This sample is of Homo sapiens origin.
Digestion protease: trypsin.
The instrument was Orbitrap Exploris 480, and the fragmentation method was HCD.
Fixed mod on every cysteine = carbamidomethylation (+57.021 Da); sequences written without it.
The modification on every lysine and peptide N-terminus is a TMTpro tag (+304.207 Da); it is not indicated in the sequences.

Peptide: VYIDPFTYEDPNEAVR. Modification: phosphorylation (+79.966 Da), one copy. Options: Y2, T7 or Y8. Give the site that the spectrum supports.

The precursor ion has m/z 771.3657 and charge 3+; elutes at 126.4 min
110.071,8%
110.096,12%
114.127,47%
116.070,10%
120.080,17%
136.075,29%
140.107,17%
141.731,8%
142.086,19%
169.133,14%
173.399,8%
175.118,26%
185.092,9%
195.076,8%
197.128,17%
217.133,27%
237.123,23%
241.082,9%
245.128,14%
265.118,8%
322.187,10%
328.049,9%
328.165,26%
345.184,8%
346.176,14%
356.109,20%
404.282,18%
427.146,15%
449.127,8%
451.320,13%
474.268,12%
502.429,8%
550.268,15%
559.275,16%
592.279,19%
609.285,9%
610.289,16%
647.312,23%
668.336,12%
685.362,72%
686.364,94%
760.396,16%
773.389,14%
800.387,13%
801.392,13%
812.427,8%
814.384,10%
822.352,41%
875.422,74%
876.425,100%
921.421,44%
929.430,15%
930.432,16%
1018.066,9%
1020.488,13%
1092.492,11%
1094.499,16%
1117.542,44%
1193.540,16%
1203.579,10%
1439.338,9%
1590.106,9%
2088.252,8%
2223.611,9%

Y2 is the modified position, so the peptide reads VY(+79.97)IDPFTYEDPNEAVR. On the basis of b2 at 647.312, b3 at 760.396 and b4 at 875.422, the site that fits is Y2, not T7. Checked against b2 at 647.312, b3 at 760.396 and b4 at 875.422: Y2 fits, no fit for Y8.

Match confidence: 99%
Interpreted peaks:
mz,ion
875.422,b4
685.362,y6
136.075,Imm-Y
328.165,PFT-H2O internal
175.118,y1
647.312,b2
404.282,b1
120.080,Imm-F
760.396,b3
1193.540,y10
930.432,y8 isotope
929.430,y8
346.176,PFT internal
801.392,y7 isotope
800.387,y7
474.268,y4
668.336,y6-NH3
1092.492,y9